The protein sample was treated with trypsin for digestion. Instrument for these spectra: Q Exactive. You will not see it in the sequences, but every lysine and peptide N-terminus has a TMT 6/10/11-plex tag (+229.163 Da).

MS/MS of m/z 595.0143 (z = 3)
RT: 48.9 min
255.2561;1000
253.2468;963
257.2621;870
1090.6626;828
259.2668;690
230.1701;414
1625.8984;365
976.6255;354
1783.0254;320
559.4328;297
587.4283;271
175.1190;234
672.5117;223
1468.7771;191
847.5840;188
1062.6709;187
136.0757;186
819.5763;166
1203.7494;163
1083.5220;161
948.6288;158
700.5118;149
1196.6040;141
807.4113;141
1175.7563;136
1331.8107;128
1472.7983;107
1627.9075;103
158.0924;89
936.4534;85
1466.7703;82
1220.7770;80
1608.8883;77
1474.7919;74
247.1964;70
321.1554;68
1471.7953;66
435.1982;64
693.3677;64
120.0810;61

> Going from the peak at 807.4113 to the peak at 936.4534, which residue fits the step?
The two peaks differ by 129.0421; this matches glutamate (E), residue mass 129.0426.

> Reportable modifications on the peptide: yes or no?
No, none.

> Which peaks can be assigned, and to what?
175.12 → y1
693.37 → y5
807.41 → y6
936.45 → y7
1083.52 → y8
1196.60 → y9
587.43 → b1
700.51 → b2
847.58 → b3
976.63 → b4
1090.66 → b5
1203.75 → b6
1331.81 → b7
158.09 → y1-NH3
321.16 → y2-NH3
435.20 → y3-NH3
559.43 → a1
672.51 → a2
948.63 → a4
1062.67 → a5
1175.76 → a6
1783.03 → precursor
120.08 → immonium F
136.08 → immonium Y
230.17 → cleaved tag

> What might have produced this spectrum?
{"KIFENLQNYR": "99%"}

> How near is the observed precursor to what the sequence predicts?
By calculation the m/z is 595.0137, which means an error of +0.9 ppm.

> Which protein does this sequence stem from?
Provicilin (P02854, Pisum sativum), residues 52 to 61 (not unique: other genes encoding it, 18).

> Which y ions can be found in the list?
y1, y5, y6, y7, y8 and y9.